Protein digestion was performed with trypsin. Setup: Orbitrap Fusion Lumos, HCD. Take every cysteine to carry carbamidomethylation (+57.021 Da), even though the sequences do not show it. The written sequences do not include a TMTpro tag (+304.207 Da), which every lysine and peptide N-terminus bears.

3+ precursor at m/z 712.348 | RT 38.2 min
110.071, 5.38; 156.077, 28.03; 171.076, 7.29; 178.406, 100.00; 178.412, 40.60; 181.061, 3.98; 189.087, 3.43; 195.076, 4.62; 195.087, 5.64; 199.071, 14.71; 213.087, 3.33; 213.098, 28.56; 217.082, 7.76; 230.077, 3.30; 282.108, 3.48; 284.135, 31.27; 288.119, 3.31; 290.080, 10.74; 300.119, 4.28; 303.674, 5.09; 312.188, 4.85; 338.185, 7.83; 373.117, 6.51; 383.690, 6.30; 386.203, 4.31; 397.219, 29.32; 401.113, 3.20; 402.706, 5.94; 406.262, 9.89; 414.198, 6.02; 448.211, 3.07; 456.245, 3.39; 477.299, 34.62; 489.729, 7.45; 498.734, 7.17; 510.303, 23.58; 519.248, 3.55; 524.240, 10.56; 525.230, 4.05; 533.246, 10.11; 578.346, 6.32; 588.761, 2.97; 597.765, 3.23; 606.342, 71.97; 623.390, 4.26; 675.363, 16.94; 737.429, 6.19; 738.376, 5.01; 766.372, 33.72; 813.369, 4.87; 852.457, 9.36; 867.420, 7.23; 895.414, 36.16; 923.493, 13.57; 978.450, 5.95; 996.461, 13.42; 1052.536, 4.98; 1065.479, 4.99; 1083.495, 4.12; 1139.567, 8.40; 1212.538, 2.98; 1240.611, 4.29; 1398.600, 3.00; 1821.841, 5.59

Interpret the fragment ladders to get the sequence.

With a charge of 3+, the precursor at m/z 712.348 amounts to 2134.022 Da as a neutral molecule.

For the y series, read from the C-terminus and start from water plus a proton (19.018):
y1 156.077: +137.059 = H
y2 213.098: +57.021 = G
y3 284.135: +71.037 = A
y4 397.219: +113.084 = L/I
y5 510.303: +113.084 = L/I
y6 623.390: +113.087 = L/I
y7 737.429: +114.039 = N
y8 852.457: +115.028 = D
y9 923.493: +71.036 = A
y10 1052.536: +129.043 = E
y11 1139.567: +87.031 = S
y12 1240.611: +101.044 = T
Step from the final y ion to the whole peptide (MH+): 894.42 = an open gap

We read the b series from the N-terminus, starting from a proton (1.007):
b1 406.262: +405.255 = T with the terminal +304.21
b2 477.299: +71.037 = A
b3 606.342: +129.043 = E
b4 766.372: +160.030 = C(+57.02)
b5 895.414: +129.042 = E
b6 996.461: +101.047 = T
b7 1083.495: +87.034 = S
b8 1212.538: +129.043 = E
b(n) 1398.600: +186.062 = tentatively W, or A + D, or E + G, order unknown

Peptide: TAECETSEADNILLAGH | calculated mass: 2134.017 Da. These steps cannot tell L from I.

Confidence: 99%
Peak identities: imm H = 110.071, y1 = 156.077, int TS-H2O = 171.076, int TS = 189.087, y2-H2O = 195.087, int SE-H2O = 199.071, y2 = 213.098, int SE = 217.082, int DN = 230.077, y3 = 284.135, int SEA = 288.119, int EC = 290.080, y4 = 397.219, b1 = 406.262, int ADNI = 414.198, int DNIL = 456.245, b2 = 477.299, y5 = 510.303, a3 = 578.346, b3 = 606.342, y6 = 623.390, y7 = 737.429, a4 = 738.376, b4 = 766.372, y8 = 852.457, a5 = 867.420, b5 = 895.414, y9 = 923.493, b6-H2O = 978.450, b6 = 996.461, y10 = 1052.536, b7-H2O = 1065.479, b7 = 1083.495, y11 = 1139.567, b8 = 1212.538, y12 = 1240.611, b10 = 1398.600